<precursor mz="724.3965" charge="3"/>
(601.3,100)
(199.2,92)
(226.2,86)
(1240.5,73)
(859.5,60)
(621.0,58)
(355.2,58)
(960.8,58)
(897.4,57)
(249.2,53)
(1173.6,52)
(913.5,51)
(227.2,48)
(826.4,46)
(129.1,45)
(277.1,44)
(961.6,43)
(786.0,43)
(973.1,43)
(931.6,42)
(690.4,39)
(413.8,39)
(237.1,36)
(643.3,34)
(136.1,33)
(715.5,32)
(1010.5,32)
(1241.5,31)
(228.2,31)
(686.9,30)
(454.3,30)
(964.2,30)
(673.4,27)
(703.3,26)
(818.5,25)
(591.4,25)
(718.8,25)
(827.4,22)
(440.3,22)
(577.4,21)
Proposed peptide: IIQVHVKIPDDSPQPKLDE
Probability correct: 99%
Mass error: +2.0 ppm
Matched intensity: 57%
Backbone bonds with an ion: 11 of 18
Annotation: a(2)+ (199.2) | b(3)+ (355.2) | y(7)++ (413.8) | b(4)+ (454.3) | b(5)+ (591.4) | y(5)+ (601.3) | y(11)++ (621.0) | b(12)++ or b(6)-NH3+ (673.4) | y(18)+++ (686.9) | b(6)+ (690.4) | parent-H2O+++ (718.8) | b(14)++ (786.0) | b(7)+ (818.5) | y(7)+ (826.4) | y(7)+ isotope (827.4) | y(15)++ (859.5) | y(8)+ (913.5) | b(8)+ (931.6) | y(17)-H2O++ (964.2) | y(17)++ (973.1) | y(11)+ (1240.5) | y(11)+ isotope (1241.5)

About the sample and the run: Digestion enzyme: trypsin. Fragmentation by HCD; spectra measured on Orbitrap Fusion. Fragment tolerance: 0.5 m/z.